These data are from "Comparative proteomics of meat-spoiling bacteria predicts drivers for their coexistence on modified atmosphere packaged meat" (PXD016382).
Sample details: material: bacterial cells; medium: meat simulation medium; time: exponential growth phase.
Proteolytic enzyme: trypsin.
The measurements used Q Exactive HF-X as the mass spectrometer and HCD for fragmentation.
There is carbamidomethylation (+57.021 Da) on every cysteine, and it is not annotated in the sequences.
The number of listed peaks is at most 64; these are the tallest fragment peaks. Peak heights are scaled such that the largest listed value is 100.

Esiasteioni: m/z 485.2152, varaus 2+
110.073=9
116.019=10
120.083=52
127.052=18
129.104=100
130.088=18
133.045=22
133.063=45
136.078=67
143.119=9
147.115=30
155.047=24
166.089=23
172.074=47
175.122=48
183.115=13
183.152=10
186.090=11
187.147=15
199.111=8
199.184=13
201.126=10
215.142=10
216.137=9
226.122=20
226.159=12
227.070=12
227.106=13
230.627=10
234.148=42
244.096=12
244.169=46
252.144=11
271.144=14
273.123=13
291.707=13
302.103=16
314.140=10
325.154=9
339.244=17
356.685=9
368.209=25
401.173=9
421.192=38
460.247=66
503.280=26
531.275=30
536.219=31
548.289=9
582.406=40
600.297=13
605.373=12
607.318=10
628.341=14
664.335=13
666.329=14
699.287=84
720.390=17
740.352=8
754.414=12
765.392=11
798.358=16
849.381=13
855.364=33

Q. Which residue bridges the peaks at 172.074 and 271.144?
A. The gap is 99.070, which matches valine (V), residue mass 99.068.

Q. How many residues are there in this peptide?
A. Residues: 8.

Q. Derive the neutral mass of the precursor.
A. Mass (neutral) 968.416 Da, computed as (m/z − 1.00728) × 2.

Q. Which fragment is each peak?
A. y(1) = 175.122; y(3) = 421.192; y(4) = 536.219; y(5) = 699.287; y(6) = 798.358; b(2) = 172.074; b(3) = 271.144; y(2)-NH3 = 273.123; b(2)-NH3 = 155.047; imm Y = 136.078

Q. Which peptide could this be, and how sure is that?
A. NGVYDMDR (confident)
Probable second peptide in the scan: RPGGYCTGFPESK/3 at m/z 485.90, with y(1) = 147.115; y(2) = 234.148; b(4) = 368.209; y(4) = 460.247; b(5) = 531.275; y(5) = 607.318; y(6) = 664.335; y(7) = 765.392; b(8) = 849.381